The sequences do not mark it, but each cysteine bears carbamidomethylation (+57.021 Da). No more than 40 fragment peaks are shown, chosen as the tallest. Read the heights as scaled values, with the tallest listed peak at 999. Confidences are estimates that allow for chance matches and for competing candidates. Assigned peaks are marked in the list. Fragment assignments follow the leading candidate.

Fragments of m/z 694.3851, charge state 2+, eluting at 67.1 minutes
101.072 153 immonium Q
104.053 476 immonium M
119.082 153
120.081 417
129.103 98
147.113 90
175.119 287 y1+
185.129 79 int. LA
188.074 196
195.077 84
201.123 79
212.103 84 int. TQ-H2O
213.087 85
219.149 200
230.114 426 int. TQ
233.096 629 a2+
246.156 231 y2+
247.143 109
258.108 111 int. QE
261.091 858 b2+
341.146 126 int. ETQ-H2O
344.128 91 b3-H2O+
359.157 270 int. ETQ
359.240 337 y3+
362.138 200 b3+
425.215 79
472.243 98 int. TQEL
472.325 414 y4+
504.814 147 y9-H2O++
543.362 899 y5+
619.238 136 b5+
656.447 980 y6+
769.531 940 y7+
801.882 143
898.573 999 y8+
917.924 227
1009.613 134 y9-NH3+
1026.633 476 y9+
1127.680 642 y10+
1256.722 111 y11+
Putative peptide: METQELLAIIAR
Chance of being right: 99%
Could also be: none close
Calculated mass: 1386.7541 Da
Precursor mass error: +1.1 ppm
Intensity explained: 84%
Bond coverage: 11 of 11
Taxon: Photorhabdus laumondii
Stretches of unproven order: none

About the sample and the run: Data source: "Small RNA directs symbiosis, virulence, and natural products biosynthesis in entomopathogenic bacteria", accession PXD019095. The sample was taken from Photorhabdus laumondii. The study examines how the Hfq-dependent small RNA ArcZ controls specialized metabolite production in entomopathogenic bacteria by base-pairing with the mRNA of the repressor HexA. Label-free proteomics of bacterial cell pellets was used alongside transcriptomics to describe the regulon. Digestion enzyme: trypsin. Instrument of acquisition: Q Exactive.